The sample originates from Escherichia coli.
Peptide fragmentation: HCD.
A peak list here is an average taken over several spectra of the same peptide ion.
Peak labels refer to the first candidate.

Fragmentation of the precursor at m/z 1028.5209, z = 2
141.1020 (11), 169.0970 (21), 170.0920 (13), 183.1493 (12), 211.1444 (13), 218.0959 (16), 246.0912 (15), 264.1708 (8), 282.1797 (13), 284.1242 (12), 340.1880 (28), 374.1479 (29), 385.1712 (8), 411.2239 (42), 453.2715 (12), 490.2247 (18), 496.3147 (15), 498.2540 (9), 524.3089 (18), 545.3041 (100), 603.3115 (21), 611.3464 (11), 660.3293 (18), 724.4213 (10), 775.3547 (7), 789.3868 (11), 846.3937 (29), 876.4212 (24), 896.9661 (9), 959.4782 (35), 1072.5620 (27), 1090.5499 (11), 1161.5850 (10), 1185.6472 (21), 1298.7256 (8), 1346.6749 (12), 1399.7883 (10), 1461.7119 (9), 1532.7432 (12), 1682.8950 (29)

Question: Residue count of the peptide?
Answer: Number of residues: 19.

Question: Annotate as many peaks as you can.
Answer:
y4	490.22
y5 +L	603.31
y6 +W	789.39
y7 +S	876.42
y9 +TI	1090.55
y10 +A	1161.59
y12 +GQ	1346.67
y13 +D	1461.71
y14 +A	1532.74
b2 +AP	169.10
b3 +L	282.18
b4 +E	411.22
b5 +I	524.31
y9-H2O	1072.56
b3-H2O	264.17
a2	141.10
a5	496.31
int. PLE	340.19
int. PLEI	453.27

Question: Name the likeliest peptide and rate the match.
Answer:
1. APLEIADGQATISWLNNDK (confident)

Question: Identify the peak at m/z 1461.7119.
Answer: m/z 1461.7119 is assigned as y13, that is, the last 13 residues (DGQATISWLNNDK), charge 1+.